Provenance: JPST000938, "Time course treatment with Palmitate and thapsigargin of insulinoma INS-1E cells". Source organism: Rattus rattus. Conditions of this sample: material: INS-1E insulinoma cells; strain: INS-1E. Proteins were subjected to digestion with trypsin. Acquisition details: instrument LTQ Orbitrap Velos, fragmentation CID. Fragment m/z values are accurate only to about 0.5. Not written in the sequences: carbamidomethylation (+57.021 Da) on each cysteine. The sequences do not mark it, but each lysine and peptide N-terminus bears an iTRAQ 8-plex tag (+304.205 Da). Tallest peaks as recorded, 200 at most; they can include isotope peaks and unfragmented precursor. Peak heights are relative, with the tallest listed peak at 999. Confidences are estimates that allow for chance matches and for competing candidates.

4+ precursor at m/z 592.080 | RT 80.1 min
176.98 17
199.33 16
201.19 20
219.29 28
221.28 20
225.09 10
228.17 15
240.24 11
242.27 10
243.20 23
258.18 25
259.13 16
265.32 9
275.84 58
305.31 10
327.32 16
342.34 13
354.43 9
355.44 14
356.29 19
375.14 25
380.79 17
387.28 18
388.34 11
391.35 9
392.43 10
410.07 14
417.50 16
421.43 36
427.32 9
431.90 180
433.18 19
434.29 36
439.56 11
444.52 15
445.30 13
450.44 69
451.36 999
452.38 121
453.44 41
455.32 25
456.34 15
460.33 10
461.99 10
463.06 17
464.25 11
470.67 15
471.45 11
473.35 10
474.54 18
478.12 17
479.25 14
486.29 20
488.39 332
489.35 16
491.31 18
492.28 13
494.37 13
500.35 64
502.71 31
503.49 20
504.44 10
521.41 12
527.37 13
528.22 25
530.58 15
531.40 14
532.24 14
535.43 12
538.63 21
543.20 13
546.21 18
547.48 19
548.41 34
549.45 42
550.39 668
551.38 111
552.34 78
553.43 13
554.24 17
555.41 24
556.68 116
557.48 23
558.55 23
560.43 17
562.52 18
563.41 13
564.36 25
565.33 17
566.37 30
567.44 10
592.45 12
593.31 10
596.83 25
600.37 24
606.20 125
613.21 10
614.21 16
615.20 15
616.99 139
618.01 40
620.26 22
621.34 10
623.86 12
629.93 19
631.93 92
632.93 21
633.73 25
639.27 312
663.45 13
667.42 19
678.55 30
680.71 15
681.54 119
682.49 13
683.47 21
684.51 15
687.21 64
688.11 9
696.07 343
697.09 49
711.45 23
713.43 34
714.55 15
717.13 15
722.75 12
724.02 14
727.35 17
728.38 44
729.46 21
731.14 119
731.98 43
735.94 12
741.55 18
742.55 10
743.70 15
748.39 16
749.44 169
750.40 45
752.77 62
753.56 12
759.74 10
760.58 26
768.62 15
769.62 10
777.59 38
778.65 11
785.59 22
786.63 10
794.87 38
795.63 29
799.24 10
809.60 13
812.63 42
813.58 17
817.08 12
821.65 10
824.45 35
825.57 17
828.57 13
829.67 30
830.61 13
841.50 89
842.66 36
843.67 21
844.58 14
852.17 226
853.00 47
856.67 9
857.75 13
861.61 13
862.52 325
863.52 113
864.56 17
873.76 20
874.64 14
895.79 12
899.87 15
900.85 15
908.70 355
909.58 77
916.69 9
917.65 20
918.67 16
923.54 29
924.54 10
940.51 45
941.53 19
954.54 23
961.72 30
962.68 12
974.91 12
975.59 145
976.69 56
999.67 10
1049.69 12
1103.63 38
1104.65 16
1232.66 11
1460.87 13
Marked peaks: 451.36 [y1+] | 550.39 [y2+] | 275.84 [y2++] | 777.59 [y4+] | 631.93 [y8++] | 696.07 [y9++] | 749.44 [b4+] | 862.52 [b5+] | 431.90 [b5++] | 975.59 [b6+] | 488.39 [b6++] | 1103.63 [b7+] | 616.99 [b8++] | 681.54 [b9++] | 731.14 [b10++] | 852.17 [b12++] | 908.70 [b13++] | 760.58 [y4-NH3+] | 452.38 [y1+ isotope] | 551.38 [y2+ isotope] | 750.40 [b4+ isotope] | 778.65 [y4+ isotope] | 863.52 [b5+ isotope] | 976.69 [b6+ isotope] | 1104.65 [b7+ isotope]
Sequence: EGEELIQEEVQNLVK
Match confidence: confident, 99%
Modifications: only the fixed ones; Chemical formula: C89[13C]14H173N25[15N]2O35; Matched intensity: 54%; Cleavages seen: 11 of 14; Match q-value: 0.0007; Precursor neutral mass: 2364.291 Da; Order taken from the database: E1-E4